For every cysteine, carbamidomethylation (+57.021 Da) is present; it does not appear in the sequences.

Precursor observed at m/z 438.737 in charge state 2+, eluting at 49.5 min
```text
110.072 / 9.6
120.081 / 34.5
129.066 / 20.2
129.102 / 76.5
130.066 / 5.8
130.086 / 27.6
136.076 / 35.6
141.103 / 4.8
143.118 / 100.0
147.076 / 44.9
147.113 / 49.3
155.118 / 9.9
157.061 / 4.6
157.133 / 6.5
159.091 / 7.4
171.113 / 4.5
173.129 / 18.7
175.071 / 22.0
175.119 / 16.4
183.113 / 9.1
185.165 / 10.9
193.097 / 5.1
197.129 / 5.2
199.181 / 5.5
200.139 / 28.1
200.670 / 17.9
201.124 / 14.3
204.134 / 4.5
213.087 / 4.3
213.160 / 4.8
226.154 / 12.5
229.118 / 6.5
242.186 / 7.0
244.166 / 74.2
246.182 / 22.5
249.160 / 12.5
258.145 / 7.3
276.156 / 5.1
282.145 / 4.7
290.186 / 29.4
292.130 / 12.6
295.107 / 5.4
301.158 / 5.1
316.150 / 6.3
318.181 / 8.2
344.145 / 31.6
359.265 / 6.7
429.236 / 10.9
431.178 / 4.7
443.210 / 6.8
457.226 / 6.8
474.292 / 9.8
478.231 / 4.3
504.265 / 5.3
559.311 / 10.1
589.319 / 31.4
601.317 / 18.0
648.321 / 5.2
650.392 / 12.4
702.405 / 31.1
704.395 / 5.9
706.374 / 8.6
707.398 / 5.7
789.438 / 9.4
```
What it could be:
1. SSLDDIVK (confidence 0.99)
Calculated monoisotopic mass: 875.4600 Da
Explained intensity: 37%
Bonds covered: 7 of 7
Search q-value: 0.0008
Explained peaks: 129.102 [y1-H2O] | 130.086 [y1-NH3] | 147.076 [a2] | 147.113 [y1] | 157.061 [b2-H2O] | 175.071 [b2] | 246.182 [y2] | 316.150 [int SLD] | 344.145 [int LDD] | 359.265 [y3] | 431.178 [int SLDD] | 457.226 [int LDDI] | 474.292 [y4] | 589.319 [y5] | 702.405 [y6] | 789.438 [y7]

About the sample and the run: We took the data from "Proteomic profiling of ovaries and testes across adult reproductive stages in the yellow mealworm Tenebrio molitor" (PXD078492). Species sampled: Tenebrio molitor. The digestion used trypsin. MS instrument: Q Exactive HF | fragmentation: HCD.